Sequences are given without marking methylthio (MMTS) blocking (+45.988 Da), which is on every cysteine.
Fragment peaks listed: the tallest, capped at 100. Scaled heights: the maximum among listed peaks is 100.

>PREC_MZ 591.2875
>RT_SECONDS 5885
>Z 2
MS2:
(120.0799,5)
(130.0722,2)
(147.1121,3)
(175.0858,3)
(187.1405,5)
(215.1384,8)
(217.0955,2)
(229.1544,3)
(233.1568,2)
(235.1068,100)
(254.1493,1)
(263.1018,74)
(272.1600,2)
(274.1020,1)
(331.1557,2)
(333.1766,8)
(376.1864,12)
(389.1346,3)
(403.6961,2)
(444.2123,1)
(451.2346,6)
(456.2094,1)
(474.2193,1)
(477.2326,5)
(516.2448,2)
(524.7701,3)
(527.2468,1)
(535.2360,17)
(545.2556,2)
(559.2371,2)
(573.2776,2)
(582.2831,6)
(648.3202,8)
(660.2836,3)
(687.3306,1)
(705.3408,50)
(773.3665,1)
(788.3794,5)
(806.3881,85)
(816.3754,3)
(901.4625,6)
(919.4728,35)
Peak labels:
147.1121 → y1
333.1766 → y3
535.2360 → y5
648.3202 → y6
705.3408 → y7
806.3881 → y8
403.6961 → y8++
919.4728 → y9
263.1018 → b2
376.1864 → b3
477.2326 → b4
687.3306 → y7-H2O
788.3794 → y8-H2O
901.4625 → y9-H2O
451.2346 → y9-H2O++
524.7701 → y10-H2O++
516.2448 → b5-H2O
235.1068 → a2
582.2831 → p-H2O++
215.1384 → LT internal
254.1493 → LTG-H2O internal
272.1600 → LTG internal
274.1020 → SDA internal
120.0799 → F immonium
Match: DFLTGLSDADK, 99%
PTMs: none
Intensity explained: 92%
Cleavages seen: 7 of 10
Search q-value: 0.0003
Source protein: Fatty-acid and retinol-binding protein 1 (HPBE_LOCUS23575, A0A183GLK6)
Location: 40-50
Neutral mass: 1180.560 Da
Order not fixed by the main ion series: D1-F2, S7-D8, A9-D10

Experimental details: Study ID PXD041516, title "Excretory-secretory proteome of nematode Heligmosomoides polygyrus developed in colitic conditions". Taxon: Heligmosomoides polygyrus bakeri. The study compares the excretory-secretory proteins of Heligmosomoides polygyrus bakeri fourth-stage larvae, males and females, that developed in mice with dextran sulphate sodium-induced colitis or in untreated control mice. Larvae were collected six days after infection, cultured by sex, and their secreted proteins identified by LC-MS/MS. The sample: material: excretory-secretory products; time: L4 stage (6 days post infection). The proteins were cleaved with trypsin. Data acquired on LTQ Orbitrap Elite.